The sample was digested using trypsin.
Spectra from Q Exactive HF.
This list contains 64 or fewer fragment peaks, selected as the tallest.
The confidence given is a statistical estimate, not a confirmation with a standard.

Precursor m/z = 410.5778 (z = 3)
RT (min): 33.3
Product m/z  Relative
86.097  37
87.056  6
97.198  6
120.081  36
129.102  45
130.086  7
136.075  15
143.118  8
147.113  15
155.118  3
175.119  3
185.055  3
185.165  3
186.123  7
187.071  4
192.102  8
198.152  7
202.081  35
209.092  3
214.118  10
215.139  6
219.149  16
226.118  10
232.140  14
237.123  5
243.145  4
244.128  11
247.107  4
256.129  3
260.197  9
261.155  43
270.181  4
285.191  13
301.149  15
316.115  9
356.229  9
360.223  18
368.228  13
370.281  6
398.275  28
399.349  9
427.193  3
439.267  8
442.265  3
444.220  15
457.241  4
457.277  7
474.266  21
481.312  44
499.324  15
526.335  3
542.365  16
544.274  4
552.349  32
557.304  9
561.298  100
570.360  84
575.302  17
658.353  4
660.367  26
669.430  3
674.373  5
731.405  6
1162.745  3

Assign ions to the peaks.
86.097 -> imm. L/I, 87.056 -> imm. N, 129.102 -> y1-H2O, 130.086 -> y1-NH3, 147.113 -> y1, 186.123 -> b2, 202.081 -> internal SN, 214.118 -> internal NV, 215.139 -> internal LT, 243.145 -> y2-H2O, 244.128 -> y2-NH3, 261.155 -> y2, 270.181 -> internal GVL, 285.191 -> b3, 301.149 -> internal VSN, 360.223 -> y3, 370.281 -> a4, 398.275 -> b4, 457.241 -> y4-NH3, 474.266 -> y4, 481.312 -> b5-H2O, 499.324 -> b5, 542.365 -> a6, 544.274 -> y5-NH3, 552.349 -> b6-H2O, 561.298 -> y5, 570.360 -> b6, 660.367 -> y6, 669.430 -> b7, 731.405 -> y7

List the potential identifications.
1. KGVLTAVSNVNK (0.99)